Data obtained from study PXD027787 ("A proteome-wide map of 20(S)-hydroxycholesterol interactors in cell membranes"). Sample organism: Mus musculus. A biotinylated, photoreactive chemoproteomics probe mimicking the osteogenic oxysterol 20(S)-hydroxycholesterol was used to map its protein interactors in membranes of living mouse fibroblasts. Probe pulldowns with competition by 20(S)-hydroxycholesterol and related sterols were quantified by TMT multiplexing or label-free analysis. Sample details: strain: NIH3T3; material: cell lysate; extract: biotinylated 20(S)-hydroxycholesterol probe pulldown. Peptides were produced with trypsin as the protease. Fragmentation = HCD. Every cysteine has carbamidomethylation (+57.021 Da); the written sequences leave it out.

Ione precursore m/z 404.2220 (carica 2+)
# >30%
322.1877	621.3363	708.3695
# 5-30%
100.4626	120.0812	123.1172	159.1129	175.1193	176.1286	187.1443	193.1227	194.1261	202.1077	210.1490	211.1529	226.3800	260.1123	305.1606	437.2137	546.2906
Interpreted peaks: 322.1877 y2, 708.3695 y6, 621.3363 y5, 120.0812 imm(F), 159.1129 a2, 437.2137 y3, 305.1606 y2-NH3, 175.1193 y1
Possible identities:
  VSAIDFR | 99%
Elemental formula: C36H58N10O11; Theoretical neutral mass: 806.4287 Da; Share of listed intensity explained: 70%; Backbone bonds with an ion: 5 of 6; Taxon: Mus musculus; Order not fixed by the main ion series: A3-I4